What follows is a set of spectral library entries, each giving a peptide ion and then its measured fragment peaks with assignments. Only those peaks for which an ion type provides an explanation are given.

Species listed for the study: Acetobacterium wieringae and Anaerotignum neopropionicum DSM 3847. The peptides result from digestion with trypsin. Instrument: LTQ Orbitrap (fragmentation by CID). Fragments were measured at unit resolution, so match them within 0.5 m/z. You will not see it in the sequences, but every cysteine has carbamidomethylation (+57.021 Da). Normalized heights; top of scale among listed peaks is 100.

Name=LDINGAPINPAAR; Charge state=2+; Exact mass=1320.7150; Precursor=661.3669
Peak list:
{414.37, 13.1} (y4);{528.37, 14.0} (y5)
{547.64, 19.1} (y11^2);{566.34, 4.6} (b6-H2O)
{567.36, 18.2} (b6-NH3);{568.27, 6.0} (b6-NH3 iso1)
{584.48, 19.0} (b6);{653.23, 26.0} (precursor-NH3^2)
{738.55, 100.0} (y7);{739.43, 37.0} (y7 iso1)
{809.41, 11.7} (y8);{810.50, 6.6} (y8 iso1)
{908.60, 4.0} (b9);{980.63, 4.9} (y10)
Estimated probability: 99%